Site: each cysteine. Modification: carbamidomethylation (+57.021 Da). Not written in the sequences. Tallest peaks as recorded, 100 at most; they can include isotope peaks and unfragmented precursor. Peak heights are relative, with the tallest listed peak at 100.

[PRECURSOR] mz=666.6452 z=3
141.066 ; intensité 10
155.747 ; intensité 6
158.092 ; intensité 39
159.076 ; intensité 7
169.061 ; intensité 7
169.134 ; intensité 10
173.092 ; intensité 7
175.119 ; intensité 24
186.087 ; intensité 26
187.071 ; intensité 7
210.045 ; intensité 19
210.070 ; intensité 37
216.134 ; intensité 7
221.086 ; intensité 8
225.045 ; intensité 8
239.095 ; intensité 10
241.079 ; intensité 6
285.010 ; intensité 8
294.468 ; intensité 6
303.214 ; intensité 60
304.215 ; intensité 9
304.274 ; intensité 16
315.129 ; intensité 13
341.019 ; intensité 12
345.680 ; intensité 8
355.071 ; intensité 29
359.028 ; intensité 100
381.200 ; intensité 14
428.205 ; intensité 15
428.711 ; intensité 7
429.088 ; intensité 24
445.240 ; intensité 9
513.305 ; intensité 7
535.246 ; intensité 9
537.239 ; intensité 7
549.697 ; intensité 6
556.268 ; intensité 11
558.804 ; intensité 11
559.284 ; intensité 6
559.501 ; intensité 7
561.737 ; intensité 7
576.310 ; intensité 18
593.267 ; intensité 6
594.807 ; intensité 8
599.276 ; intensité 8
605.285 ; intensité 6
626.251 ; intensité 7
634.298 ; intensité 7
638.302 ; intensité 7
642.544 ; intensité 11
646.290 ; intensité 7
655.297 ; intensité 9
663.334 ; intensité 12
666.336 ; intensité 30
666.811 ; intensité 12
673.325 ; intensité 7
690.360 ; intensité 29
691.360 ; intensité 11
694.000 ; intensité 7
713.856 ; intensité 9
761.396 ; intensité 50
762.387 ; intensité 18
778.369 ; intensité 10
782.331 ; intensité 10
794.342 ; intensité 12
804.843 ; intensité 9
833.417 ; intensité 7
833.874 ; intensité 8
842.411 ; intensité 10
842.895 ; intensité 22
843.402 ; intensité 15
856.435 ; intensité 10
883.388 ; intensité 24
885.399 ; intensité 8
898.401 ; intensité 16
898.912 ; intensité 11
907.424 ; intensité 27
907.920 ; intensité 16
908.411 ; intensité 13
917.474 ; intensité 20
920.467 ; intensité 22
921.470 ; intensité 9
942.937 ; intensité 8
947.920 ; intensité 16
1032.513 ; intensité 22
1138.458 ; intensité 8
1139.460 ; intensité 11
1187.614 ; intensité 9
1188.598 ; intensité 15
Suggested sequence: NAEEETHGVNGVANGTDKR
Confidence in the match: 99%
Formula: C79H128N28O33
Precursor mass error: -3.0 ppm
Explained intensity: 32%
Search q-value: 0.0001
Species: Toxoplasma gondii
Neutral mass: 1996.914 Da
Residues whose order the peaks leave open: N1-A2, E4-H7, G8-N10, G15-D17
Fragment assignments: 175.119 y1 | 303.214 y2 | 576.310 y5 | 690.360 y6 | 345.680 y6^2+ | 761.396 y7 | 381.200 y7^2+ | 917.474 y9 | 1187.614 y12 | 842.411 y16^2+ | 186.087 b2 | 315.129 b3 | 1138.458 b11 | 559.284 y5-NH3 | 673.325 y6-NH3 | 833.417 y16-H2O^2+ | 898.401 y17-NH3^2+ | 169.061 b2-NH3 | 646.290 b13-NH3^2+ | 782.331 b16-NH3^2+ | 158.092 a2 | 304.215 y2 isotope | 691.360 y6 isotope

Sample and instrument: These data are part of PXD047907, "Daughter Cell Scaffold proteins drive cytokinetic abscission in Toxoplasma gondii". The origin of the sample is Toxoplasma gondii GT1. The study characterises Daughter Cell Scaffold proteins (DCS1, DCS2, PP2A-B2/DCS3) needed for cytokinetic abscission in Toxoplasma gondii tachyzoites. HA-tagged auxin-degradable strains and the parental Tir1 strain were used in anti-HA co-immunoprecipitations, with input and bound fractions analysed by mass spectrometry to find interacting partners. Sample conditions: material: tachyzoites. Digested with trypsin. The data come from Q Exactive.